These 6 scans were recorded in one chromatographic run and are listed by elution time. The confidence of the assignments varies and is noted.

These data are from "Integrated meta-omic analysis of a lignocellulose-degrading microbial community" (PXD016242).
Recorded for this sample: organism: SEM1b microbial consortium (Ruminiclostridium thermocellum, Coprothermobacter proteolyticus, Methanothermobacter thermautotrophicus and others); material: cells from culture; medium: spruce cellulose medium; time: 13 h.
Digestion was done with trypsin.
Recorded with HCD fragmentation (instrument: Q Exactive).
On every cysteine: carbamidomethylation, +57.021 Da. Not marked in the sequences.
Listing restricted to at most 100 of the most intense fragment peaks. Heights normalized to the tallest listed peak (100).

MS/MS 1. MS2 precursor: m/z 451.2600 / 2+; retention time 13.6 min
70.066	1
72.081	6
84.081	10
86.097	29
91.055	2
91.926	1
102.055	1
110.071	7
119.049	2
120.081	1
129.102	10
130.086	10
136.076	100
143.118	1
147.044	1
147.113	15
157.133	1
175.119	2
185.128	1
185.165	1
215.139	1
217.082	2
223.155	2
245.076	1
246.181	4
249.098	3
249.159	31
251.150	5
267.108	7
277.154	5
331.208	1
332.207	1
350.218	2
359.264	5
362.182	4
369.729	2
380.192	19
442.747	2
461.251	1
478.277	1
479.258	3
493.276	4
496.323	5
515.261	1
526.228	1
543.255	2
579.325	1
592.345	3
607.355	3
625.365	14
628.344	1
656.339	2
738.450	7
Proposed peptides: {"ELGGWLVK": "toss-up"}
Observed mass: 900.505 Da
Ion assignments: 147.11 y_1, 246.18 y_2, 359.26 y_3, 543.26 b_5, 656.34 b_6, 129.10 y_1-H2O, 130.09 y_1-NH3, 102.06 a_1, 215.14 a_2, 515.26 a_5, 628.34 a_6, 442.75 precursor-NH3²⁺, 72.08 imm V, 84.08 imm K-NH3, 86.10 imm L/I

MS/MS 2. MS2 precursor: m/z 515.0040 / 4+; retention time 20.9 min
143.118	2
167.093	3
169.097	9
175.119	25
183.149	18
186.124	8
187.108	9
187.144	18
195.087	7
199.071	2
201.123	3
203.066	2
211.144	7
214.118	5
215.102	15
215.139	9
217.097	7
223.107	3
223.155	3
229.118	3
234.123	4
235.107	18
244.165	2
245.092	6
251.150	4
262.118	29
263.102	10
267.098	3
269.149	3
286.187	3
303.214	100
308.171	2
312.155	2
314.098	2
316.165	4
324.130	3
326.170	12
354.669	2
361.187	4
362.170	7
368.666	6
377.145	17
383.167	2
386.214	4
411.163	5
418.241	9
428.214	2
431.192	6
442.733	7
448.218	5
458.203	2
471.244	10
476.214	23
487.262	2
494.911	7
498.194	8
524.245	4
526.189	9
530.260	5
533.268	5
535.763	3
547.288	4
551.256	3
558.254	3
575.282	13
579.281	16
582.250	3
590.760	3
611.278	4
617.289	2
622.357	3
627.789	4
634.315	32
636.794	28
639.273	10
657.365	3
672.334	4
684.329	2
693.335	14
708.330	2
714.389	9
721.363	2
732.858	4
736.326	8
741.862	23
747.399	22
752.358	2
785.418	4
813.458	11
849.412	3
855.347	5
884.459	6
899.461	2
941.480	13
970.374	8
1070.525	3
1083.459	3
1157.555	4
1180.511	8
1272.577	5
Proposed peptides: unassigned
Observed mass: 2055.987 Da

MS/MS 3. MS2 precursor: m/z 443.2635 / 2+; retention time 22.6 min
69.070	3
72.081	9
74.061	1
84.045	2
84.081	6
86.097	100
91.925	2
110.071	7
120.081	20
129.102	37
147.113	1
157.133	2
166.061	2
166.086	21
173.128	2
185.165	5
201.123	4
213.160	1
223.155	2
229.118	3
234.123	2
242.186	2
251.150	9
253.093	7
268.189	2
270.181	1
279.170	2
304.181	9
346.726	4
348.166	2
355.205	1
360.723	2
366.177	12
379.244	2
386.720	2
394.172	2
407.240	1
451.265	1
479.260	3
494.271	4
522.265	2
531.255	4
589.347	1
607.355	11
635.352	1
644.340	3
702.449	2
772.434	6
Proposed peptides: {"IKLHDLF": "toss-up"}
Observed mass: 884.512 Da
Ion assignments: 166.09 y_1, 279.17 y_2, 531.26 y_4, 644.34 y_5, 772.43 y_6, 386.72 y_6²⁺, 242.19 b_2, 607.36 b_5, 304.18 b_5²⁺, 360.72 b_6²⁺, 589.35 b_5-H2O, 201.12 DL-CO internal, 223.16 LH-CO internal, 229.12 DL internal, 251.15 LH internal, 253.09 HD internal, 366.18 LHD internal, 379.24 KLH internal, 479.26 LHDL internal, 494.27 KLHD internal, 84.08 imm K-NH3, 86.10 imm L/I, 110.07 imm H, 120.08 imm F

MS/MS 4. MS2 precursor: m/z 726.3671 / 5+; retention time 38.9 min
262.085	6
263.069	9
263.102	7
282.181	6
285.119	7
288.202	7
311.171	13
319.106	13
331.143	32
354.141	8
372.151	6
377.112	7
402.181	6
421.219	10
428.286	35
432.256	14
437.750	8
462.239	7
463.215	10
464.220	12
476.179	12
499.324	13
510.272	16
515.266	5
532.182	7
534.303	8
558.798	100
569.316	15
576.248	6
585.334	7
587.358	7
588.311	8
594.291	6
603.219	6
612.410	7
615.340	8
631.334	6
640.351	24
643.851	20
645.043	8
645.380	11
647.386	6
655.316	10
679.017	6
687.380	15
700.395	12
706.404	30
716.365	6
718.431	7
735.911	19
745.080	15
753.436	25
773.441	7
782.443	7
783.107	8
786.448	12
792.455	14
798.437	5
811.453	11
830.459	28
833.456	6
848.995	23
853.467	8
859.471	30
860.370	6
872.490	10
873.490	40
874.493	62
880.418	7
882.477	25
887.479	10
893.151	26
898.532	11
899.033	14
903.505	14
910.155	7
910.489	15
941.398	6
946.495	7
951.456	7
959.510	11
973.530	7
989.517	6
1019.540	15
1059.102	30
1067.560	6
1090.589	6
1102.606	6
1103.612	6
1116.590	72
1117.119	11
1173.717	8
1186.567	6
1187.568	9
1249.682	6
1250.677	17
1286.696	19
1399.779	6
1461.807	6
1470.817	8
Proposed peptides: not identified
Observed mass: 3626.799 Da

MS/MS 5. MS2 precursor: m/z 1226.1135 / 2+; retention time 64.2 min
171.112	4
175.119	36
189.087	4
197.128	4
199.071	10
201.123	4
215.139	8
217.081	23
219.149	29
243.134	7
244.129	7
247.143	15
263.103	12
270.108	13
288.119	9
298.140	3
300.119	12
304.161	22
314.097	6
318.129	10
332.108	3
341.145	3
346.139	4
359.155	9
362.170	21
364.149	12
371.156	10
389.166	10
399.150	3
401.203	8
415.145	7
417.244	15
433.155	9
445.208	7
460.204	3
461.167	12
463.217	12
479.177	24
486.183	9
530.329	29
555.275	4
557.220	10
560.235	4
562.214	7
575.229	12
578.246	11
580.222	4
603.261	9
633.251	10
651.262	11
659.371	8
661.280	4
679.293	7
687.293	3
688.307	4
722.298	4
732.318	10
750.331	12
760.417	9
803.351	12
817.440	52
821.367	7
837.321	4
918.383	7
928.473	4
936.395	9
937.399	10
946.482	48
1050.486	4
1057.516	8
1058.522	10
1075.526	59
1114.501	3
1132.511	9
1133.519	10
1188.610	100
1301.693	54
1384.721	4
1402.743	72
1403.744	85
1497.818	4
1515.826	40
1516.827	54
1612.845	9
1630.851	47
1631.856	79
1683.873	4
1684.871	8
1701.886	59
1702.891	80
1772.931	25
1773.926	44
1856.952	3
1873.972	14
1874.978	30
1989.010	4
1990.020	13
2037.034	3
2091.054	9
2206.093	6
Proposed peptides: unidentified
Observed mass: 2450.212 Da

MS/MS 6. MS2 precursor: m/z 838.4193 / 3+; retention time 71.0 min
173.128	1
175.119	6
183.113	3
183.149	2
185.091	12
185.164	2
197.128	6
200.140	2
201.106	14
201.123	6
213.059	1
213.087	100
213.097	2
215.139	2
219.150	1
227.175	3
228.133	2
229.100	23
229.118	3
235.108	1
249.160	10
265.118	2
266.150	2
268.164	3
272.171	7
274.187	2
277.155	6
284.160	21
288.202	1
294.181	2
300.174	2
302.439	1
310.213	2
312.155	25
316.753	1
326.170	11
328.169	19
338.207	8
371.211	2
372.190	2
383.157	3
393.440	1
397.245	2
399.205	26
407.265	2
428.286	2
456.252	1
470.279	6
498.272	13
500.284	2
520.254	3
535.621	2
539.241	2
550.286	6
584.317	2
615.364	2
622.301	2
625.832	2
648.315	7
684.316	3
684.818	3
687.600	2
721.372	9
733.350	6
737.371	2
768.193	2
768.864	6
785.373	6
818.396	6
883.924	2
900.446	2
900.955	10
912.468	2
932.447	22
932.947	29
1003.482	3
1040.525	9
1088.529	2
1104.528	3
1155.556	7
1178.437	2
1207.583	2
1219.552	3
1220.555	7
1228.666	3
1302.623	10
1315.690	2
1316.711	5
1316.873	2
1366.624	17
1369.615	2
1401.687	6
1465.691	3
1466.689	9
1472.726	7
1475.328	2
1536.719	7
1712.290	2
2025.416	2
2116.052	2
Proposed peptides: none found
Observed mass: 2512.236 Da